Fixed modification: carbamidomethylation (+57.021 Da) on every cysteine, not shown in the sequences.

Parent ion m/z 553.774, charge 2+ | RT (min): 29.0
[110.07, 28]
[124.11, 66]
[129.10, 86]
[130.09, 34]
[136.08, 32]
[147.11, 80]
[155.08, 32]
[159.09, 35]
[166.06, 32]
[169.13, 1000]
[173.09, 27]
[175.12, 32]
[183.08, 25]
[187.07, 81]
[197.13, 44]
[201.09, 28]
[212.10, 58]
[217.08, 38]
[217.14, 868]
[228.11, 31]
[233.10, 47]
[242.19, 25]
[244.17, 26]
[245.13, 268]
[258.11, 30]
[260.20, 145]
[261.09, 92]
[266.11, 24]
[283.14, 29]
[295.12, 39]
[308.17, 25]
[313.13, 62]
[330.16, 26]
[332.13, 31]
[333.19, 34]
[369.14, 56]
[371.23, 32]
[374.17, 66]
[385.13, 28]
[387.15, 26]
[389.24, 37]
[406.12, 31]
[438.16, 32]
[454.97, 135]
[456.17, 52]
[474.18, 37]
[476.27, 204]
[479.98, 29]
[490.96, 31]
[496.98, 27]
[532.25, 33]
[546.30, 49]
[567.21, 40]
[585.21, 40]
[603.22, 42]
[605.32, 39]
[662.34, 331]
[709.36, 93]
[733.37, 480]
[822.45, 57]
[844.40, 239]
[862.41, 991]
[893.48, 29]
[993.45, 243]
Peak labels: y1-H2O (129.10), y1-NH3 (130.09), y1 (147.11), EA-CO internal (173.09), EA-H2O internal (183.08), GE internal (187.07), EA internal (201.09), ES internal (217.08), a2 (217.14), ME-CO internal (233.10), y2-H2O (242.19), b2 (245.13), EAG internal (258.11), y2 (260.20), ME internal (261.09), SEL internal (330.16), MEA internal (332.13), y3-H2O (371.23), b3 (374.17), EAGE internal (387.15), y3 (389.24), y4 (476.27), y5 (605.32), y6 (662.34), y7 (733.37), y8-H2O (844.40), y8 (862.41), y9 (993.45)
Peptide call: LMEAGESELK 99%
Modified residues: none
Chemical formula: C46H79N11O18S
Monoisotopic mass: 1105.5325 Da
Explained intensity: 65%
Cleavages seen: 9 of 9
Organism: Homo sapiens
Neutral mass: 1105.533 Da
Order not fixed by the main ion series: none

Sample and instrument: The sample was sourced from Homo sapiens. Fragmented by HCD.